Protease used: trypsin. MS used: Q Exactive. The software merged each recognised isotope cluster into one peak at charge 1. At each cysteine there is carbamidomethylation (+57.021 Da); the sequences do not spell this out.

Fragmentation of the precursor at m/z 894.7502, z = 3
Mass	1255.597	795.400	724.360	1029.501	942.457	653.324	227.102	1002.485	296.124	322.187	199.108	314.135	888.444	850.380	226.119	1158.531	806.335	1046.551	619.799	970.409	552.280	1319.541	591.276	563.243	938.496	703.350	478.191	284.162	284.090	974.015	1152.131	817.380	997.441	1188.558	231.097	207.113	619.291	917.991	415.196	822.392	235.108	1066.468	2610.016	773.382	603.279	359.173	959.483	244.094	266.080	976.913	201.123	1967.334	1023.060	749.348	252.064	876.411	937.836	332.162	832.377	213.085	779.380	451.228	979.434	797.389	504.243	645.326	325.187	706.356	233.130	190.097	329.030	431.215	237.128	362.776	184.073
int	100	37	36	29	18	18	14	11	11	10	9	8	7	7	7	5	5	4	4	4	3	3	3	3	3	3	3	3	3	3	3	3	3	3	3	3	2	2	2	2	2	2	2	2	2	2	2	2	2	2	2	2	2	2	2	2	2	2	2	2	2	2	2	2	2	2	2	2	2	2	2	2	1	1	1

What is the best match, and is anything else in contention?
SGEGFLCVFSITEPESFAATTEFR
Chance of being right: 99%

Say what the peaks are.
{"1255.597": "y11", "795.400": "y7", "724.360": "y6", "1029.501": "y9", "942.457": "y8", "653.324": "y5", "227.102": "internal EP", "296.124": "internal PES-H2O", "322.187": "y2", "199.108": "internal EP-CO", "314.135": "internal PES", "850.380": "b8", "226.119": "y3(2+)", "1158.531": "y10", "552.280": "y4", "591.276": "b6", "478.191": "b5", "997.441": "b9", "231.097": "internal TE", "207.113": "internal FS-CO", "619.291": "y11-H2O(2+)", "235.108": "internal FS", "1066.468": "b10-H2O", "603.279": "internal PESFAA", "244.094": "internal GEG", "201.123": "internal SI", "832.377": "b8-H2O", "213.085": "internal TE-H2O", "451.228": "y3", "979.434": "b9-H2O", "706.356": "y6-H2O", "431.215": "internal SITE"}